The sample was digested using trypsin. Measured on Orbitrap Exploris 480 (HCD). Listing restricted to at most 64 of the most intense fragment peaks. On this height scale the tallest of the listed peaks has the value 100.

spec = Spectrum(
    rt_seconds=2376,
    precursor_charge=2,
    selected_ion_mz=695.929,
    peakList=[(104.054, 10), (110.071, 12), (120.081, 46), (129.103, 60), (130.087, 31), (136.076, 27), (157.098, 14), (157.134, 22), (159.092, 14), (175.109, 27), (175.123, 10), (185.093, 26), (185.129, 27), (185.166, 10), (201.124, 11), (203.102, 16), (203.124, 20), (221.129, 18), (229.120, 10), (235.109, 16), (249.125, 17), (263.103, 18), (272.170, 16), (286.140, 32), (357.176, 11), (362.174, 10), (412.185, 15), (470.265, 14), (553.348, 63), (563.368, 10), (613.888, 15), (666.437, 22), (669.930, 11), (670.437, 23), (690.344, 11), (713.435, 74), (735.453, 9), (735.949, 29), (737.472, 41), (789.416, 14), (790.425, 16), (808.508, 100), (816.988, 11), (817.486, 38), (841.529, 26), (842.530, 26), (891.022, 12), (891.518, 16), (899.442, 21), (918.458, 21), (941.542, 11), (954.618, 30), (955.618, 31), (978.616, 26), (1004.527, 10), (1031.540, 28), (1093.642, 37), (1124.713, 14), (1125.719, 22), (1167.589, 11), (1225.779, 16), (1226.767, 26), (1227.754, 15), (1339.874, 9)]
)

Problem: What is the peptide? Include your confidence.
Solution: ALLDGIAAIPAIPR
Confidence: 99%
Other contenders: none found

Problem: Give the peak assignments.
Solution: y(2) (272.170), y(5) (553.348), y(6) (666.437), y(7) (737.472), y(8) (808.508), y(10) (978.616), y(11) (1093.642), b(2) (185.129), b(5) (470.265), a(2) (157.134), internal-LDG (286.140), internal-DGIA (357.176)